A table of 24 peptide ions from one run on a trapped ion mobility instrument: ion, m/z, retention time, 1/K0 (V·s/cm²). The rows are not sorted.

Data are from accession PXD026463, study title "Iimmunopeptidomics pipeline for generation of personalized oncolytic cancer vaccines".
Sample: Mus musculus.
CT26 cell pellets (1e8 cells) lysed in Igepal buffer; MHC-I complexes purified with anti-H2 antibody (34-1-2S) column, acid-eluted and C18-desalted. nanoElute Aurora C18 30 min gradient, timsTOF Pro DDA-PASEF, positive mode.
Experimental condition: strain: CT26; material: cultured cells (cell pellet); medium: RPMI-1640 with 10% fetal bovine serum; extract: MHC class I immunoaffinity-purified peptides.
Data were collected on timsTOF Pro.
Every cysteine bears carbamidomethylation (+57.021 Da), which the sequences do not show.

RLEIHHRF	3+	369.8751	10.5	0.737
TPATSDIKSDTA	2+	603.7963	10.2	0.952
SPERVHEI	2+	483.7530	4.2	0.839
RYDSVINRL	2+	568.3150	15.4	0.926
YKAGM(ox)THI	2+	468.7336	3.4	0.821
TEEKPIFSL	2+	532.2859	21.8	0.878
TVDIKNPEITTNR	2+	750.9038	13.6	1.053
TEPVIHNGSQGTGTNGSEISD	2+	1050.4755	13.4	1.197
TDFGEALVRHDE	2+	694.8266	16.6	1.027
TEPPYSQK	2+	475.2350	7.8	0.821
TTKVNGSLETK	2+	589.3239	9.5	0.943
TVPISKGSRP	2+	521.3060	8.8	0.897
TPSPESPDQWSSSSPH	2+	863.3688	15.2	1.104
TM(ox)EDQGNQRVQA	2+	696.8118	3.8	0.962
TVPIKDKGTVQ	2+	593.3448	9.6	0.941
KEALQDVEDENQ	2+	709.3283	12.9	1.004
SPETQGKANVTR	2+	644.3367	10.1	0.974
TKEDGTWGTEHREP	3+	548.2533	9.4	0.850
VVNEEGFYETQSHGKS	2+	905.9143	14.2	1.181
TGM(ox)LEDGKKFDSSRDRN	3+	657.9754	3.8	0.916
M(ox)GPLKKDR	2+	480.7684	0.4	0.849
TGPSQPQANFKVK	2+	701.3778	11.5	1.019
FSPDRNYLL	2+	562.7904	20.3	0.911
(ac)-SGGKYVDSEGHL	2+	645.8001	14.1	1.010